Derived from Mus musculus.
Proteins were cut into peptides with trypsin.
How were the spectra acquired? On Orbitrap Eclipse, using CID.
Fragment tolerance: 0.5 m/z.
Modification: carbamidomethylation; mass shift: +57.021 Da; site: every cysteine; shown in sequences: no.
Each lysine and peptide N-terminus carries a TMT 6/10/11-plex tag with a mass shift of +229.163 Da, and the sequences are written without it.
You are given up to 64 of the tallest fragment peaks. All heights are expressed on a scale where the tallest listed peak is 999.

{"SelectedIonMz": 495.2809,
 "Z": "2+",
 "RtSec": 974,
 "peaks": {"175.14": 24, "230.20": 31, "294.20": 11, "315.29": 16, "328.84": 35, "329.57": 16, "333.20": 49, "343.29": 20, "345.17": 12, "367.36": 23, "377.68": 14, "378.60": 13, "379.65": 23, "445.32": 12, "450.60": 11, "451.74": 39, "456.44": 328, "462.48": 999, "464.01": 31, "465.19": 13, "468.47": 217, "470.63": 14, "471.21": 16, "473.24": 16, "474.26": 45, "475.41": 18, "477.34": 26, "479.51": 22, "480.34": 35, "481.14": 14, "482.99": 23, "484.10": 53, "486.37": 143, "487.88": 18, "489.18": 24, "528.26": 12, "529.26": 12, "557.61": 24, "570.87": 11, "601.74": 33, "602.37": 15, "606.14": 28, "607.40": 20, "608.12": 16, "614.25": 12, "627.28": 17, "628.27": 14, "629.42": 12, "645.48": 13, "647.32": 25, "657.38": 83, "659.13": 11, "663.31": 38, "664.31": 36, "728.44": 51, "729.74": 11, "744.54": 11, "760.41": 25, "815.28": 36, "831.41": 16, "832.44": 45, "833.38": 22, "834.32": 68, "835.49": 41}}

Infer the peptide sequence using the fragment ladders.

Precursor neutral mass is 988.547 Da (m/z 495.2809, charge state 2+).

The y series goes from the C-terminus, and its starting value is water plus a proton (19.018):
y1 175.14: +156.12 = R
y3 333.20: +158.06 = a gap (could be A + S, or G + T, in either order)
y4 462.48: +129.28 = E
y6 647.32: +184.84 = a gap (could be A + N, or G + Q, in either order)
Step from the last y ion to MH+: 342.23 = L/I with the terminal +229.16

Beginning at a proton (1.007), read the b ions from the N-terminus:
b ion 657.38: +656.37 = an open gap
b ion 728.44: +71.06 = A
From the last b ion to the whole peptide (MH+ - H2O): 243.10 = a gap (could be D + Q, or E + N, or G + W, or R + S, in either order)

Between the cleavages of b 728.44 and y 175.14, by the precursor mass: 86.98 = S

These singly charged ions give only part of the sequence: L{184.84}EASR. I and L are not distinguished.

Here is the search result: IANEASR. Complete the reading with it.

Gap 184.84 -> AN (185.080)
Total: 988.550 Da calculated, 988.547 Da from the precursor.

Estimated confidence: 0.90
Labelled peaks:
m/z 462.48: y4
m/z 486.37: prec-H2O 2+
m/z 657.38: b4
m/z 728.44: b5
m/z 333.20: y3
m/z 647.32: y6
m/z 175.14: y1